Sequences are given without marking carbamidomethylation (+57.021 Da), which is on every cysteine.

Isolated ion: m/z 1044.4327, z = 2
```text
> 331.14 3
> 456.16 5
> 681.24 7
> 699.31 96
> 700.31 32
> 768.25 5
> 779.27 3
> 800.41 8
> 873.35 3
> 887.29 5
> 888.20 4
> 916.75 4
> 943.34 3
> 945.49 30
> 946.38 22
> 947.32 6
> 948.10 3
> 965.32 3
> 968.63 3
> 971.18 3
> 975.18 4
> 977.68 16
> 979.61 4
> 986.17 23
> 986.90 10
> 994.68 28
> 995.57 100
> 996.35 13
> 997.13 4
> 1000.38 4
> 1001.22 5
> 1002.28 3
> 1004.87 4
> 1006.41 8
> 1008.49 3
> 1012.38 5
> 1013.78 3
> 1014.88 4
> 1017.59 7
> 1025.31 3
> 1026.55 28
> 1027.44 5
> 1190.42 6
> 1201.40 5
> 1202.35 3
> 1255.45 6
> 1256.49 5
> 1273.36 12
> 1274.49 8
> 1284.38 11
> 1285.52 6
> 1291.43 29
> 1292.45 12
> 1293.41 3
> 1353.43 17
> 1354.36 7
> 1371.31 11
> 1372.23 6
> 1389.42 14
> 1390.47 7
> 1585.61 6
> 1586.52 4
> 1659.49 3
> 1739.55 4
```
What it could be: {"SASQESTLS(ph)DDSTPPSSSPK": "strong"}
Calculated monoisotopic mass: 2086.8580 Da | Error: -3.4 ppm | Explained intensity: 54% | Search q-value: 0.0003 | Organism: Mus musculus | Precursor neutral mass: 2086.851 Da | Stretches of unproven order: S1-A2, S3-E5, S6-L8, P14-S17, S18-K20
Peak identities: 331.14 (y_3+), 681.24 (y_7-H2O+), 699.31 (y_7+), 700.31 (y_7+ iso1), 800.41 (y_8+), 873.35 (b_9-H3PO4+), 887.29 (y_9+), 943.34 (a_9+), 965.32 (y_18++), 971.18 (b_9+), 995.57 (precursor-H3PO4++), 1190.42 (b_12-H3PO4+), 1201.40 (b_11+), 1202.35 (b_11+ iso1), 1284.38 (y_12+), 1285.52 (y_12+ iso1), 1291.43 (b_13-H3PO4+), 1292.45 (b_13-H3PO4+ iso1), 1371.31 (b_13-H2O+), 1372.23 (b_13-H2O+ iso1), 1389.42 (b_13+), 1390.47 (b_13+ iso1), 1585.61 (y_15+), 1586.52 (y_15+ iso1), 1659.49 (b_17-H3PO4+), 1739.55 (b_17-H2O+)

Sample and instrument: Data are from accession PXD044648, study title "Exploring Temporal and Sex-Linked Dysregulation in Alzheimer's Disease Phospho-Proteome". Derived from Mus musculus. Proteins were subjected to digestion with trypsin. For these measurements the instrument was LTQ Orbitrap Elite and fragmentation was done by CID. MS2 resolution: low (0.5 m/z tolerance).